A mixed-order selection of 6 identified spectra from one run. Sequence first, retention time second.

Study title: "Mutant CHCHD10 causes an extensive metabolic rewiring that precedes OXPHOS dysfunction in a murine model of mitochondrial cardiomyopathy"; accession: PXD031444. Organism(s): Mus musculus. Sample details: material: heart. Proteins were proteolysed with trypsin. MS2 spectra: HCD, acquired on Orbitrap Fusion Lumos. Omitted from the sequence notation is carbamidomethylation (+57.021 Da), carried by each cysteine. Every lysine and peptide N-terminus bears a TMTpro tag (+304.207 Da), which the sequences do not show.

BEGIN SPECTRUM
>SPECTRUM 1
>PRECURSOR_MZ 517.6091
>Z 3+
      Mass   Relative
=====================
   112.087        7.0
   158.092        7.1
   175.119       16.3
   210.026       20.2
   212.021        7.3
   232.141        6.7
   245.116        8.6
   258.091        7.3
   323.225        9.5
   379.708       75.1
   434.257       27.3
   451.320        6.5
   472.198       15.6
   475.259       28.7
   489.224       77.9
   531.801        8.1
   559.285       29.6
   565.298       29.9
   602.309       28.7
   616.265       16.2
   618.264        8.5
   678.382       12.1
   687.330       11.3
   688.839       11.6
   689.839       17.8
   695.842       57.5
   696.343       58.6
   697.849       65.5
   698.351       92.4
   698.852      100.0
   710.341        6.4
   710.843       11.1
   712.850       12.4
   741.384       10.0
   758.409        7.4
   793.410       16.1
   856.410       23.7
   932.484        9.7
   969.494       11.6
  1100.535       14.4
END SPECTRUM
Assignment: EMIDRIPCGR
Confidence in the match: almost certain, 99%
Labelled peaks:
R-NH3 immonium 112.087
y1-NH3 158.092
y1 175.119
y2 232.141
y4^2 245.116
int(PC) 258.091
y6^2 379.708
b1 434.257
y4-NH3 472.198
b5^2 475.259
y4 489.224
b6^2 531.801
y9^2 559.285
b2 565.298
y5 602.309
b3 678.382
y6-NH3 741.384
y6 758.409
b4 793.410
y7-NH3 856.410
b5-NH3 932.484
y8-NH3 969.494
y9-NH3 1100.535
Eluted at 37.0 min

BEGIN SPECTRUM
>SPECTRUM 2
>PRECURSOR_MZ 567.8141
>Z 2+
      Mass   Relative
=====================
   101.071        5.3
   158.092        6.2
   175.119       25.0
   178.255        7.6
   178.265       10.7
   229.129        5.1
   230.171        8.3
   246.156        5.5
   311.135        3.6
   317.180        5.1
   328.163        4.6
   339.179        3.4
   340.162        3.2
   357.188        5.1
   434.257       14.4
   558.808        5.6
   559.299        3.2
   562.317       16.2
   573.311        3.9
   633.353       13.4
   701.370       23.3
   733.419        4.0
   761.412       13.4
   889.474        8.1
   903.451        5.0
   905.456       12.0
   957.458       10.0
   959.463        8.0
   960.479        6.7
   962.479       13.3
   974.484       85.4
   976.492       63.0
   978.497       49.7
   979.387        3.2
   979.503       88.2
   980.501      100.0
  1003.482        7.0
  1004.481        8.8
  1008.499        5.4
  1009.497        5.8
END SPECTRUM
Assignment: EQAQQAR
Confidence in the match: almost certain, 99%
Labelled peaks:
Q immonium 101.071
y1-NH3 158.092
y1 175.119
y2-NH3 229.129
y2 246.156
int(QAQ) 328.163
y3-NH3 357.188
b1 434.257
parent-H2O^2 558.808
parent-NH3^2 559.299
b2 562.317
y5 573.311
b3 633.353
y6 701.370
a4 733.419
b4 761.412
b5 889.474
Eluted at 9.5 min

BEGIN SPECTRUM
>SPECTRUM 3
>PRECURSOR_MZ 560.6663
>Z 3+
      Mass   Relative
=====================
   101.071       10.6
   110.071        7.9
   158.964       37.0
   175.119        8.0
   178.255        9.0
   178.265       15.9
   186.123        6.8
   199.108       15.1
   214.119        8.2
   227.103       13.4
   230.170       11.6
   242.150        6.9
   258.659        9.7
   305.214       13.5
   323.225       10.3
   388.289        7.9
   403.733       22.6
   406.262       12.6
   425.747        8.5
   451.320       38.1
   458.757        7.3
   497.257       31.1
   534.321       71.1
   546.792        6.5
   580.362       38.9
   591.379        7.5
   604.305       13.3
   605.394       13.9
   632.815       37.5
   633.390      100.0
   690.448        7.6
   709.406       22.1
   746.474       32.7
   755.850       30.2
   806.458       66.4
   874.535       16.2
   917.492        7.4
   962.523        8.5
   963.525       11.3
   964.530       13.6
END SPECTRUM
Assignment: TQVLQPEEK
Confidence in the match: almost certain, 99%
Labelled peaks:
Q immonium 101.071
int(PE-CO) 199.108
int(PE) 227.103
int(LQ) 242.150
whole tag 305.214
y4^2 403.733
b1 406.262
y1 451.320
y5-H2O^2 458.757
b2 534.321
y2 580.362
a3 605.394
b3 633.390
y3 709.406
b4 746.474
y4 806.458
b5 874.535
y5-NH3 917.492
Eluted at 39.0 min

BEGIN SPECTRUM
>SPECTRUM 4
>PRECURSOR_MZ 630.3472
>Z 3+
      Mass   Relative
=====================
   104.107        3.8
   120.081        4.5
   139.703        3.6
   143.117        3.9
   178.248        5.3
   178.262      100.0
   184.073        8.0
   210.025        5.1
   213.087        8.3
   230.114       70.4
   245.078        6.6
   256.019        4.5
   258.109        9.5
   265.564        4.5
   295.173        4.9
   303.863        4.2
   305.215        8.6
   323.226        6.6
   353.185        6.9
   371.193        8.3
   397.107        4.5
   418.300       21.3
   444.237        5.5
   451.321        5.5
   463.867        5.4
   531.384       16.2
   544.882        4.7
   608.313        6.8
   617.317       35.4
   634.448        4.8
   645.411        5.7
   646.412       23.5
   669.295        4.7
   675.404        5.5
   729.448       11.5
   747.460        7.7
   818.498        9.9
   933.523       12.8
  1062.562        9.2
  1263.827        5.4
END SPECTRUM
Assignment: ILDTADENGLLSLPN
Confidence in the match: almost certain, 99%
Labelled peaks:
y2-NH3 213.087
y2 230.114
whole tag 305.215
b1 418.300
b2 531.384
b3 646.412
b4-H2O 729.448
b4 747.460
b5 818.498
b6 933.523
b7 1062.562
Eluted at 97.2 min

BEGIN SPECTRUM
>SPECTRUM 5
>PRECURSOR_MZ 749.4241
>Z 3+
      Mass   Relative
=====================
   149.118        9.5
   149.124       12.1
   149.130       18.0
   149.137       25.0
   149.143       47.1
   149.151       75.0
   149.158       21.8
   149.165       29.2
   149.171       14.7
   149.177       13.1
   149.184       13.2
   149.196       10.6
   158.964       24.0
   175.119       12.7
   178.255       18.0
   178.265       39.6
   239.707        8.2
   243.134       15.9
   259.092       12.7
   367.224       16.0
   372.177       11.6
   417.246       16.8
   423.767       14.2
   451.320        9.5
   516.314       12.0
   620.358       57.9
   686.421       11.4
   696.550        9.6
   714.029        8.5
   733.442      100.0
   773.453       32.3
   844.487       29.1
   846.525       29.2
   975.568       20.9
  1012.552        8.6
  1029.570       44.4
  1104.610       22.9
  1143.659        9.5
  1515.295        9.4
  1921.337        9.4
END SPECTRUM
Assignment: DTVLLEELGQASGLVLER
Confidence in the match: almost certain, 99%
Labelled peaks:
y1 175.119
int(LE) 243.134
int(EE) 259.092
int(LEE) 372.177
y3 417.246
y4 516.314
b3 620.358
y6 686.421
b4 733.442
y7 773.453
y8 844.487
b5 846.525
b6 975.568
y10-NH3 1012.552
y10 1029.570
b7 1104.610
Eluted at 114.8 min

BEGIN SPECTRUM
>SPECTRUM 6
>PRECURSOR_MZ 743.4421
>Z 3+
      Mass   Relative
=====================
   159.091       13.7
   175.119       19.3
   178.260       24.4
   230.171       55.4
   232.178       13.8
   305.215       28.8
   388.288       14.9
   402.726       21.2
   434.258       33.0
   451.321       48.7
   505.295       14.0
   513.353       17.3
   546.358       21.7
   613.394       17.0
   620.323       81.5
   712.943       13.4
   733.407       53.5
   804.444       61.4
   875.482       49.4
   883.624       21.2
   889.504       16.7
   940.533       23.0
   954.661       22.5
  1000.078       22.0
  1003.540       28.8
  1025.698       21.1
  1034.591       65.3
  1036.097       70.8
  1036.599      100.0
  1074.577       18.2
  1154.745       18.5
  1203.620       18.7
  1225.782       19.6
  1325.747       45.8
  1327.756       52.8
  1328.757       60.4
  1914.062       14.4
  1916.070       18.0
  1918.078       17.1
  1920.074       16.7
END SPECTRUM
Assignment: EADLAAQAEAAKK
Confidence in the match: almost certain, 99%
Labelled peaks:
whole tag 305.215
b1 434.258
y1 451.321
b2 505.295
y4^2 513.353
y6^2 613.394
b3 620.323
y8^2 712.943
b4 733.407
b5 804.444
b6 875.482
y2 883.624
b12^2 889.504
y3 954.661
b7 1003.540
y4 1025.698
b8 1074.577
y5 1154.745
b9 1203.620
y6 1225.782
Eluted at 47.8 min